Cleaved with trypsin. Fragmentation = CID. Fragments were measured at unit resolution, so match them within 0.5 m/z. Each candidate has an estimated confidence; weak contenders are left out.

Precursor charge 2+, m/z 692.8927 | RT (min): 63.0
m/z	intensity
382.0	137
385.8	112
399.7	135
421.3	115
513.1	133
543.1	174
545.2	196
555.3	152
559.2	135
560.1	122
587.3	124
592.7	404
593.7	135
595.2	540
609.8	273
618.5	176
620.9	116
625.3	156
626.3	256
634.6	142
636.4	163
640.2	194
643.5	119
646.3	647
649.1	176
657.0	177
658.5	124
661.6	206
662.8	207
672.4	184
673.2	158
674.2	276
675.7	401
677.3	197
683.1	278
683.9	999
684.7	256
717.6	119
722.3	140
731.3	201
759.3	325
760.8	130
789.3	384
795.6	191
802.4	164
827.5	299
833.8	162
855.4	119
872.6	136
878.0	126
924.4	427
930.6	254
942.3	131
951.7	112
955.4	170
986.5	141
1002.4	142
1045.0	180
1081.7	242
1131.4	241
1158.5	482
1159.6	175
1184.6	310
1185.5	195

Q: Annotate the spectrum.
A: 683.9: precursor-H2O++ | 646.3: y5 | 1158.5: y10 | 759.3: y6 | 626.3: b6 | 1081.7: b10 | 545.2: y4 | 1159.6: y10 isotope | 636.4: y11++ | 986.5: y8 | 872.6: y7 | 513.1: b5 | 855.4: y7-NH3

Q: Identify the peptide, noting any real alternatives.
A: IIDGNLLTQIER [almost certain]

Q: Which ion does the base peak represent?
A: The m/z 683.9 peak is precursor-H2O++, meaning the whole peptide after loss of water.